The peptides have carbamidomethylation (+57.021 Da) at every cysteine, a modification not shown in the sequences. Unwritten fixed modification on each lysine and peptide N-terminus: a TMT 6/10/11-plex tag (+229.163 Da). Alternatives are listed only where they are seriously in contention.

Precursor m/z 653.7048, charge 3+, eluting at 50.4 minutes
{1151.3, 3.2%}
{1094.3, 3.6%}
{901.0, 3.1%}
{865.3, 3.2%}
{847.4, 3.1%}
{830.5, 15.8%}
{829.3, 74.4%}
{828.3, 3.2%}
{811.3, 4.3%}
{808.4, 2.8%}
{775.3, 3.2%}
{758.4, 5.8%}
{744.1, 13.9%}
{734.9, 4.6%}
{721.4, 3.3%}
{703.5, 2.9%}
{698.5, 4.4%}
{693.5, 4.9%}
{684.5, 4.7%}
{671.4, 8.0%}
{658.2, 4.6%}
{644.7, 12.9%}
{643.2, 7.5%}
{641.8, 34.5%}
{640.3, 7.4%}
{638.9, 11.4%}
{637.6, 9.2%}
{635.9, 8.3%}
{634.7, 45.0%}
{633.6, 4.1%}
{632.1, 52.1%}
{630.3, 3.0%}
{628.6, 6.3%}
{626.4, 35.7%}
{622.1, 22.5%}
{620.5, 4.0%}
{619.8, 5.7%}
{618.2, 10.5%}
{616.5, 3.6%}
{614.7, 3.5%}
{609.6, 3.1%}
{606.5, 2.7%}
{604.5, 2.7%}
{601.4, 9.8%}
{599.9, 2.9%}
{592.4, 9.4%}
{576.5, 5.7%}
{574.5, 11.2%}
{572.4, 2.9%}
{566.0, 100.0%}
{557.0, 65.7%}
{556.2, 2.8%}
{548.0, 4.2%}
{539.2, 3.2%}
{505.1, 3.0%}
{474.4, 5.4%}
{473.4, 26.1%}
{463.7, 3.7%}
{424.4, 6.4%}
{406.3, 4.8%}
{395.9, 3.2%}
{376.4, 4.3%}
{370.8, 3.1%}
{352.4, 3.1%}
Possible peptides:
* ITQVSAPPAGSM(+15.99)TPK | 0.99
Modified residues: oxidation on M12
Formula: C80[13C]8H149N19[15N]2O26S
Monoisotopic mass: 1958.0912 Da
Matched intensity: 50%
Bond coverage: 9 of 14
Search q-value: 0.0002
Measured neutral mass: 1958.093 Da
Residues the ladder does not order: I1-Q3, P7-G10
Peak annotations: y1 376.4, y2 473.4, y2 M+1 474.4, y9-H2O^2 557.0, y9^2 566.0, b3 572.4, y3 574.5, y10-H2O^2 592.4, y10^2 601.4, y11-H2O^2 635.9, y11^2 644.7, b4 671.4, y4-H2O 703.5, y4 721.4, b13^2 744.1, y5 808.4, b6 829.3, b6 M+1 830.5, y6-H2O 847.4

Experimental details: In terms of species, the sample is from Homo sapiens. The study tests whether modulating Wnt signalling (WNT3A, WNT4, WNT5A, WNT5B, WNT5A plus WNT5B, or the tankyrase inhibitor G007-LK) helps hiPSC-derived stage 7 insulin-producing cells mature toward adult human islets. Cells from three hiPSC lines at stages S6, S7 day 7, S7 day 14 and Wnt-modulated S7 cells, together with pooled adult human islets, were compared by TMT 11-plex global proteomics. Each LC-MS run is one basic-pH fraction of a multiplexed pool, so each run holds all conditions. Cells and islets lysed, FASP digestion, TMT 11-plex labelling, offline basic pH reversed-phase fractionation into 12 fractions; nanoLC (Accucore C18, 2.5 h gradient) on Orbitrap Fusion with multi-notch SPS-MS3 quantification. Recorded for this sample: run type: fraction series; material: hiPSC-derived pancreatic endocrine cells and adult pancreatic islets (mixed in TMT pool); extract: basic pH reversed-phase peptide fraction. Digestion enzyme: trypsin. Which instrument and fragmentation? Orbitrap Fusion and CID. Fragment masses are of low resolution, good to about 0.5 m/z.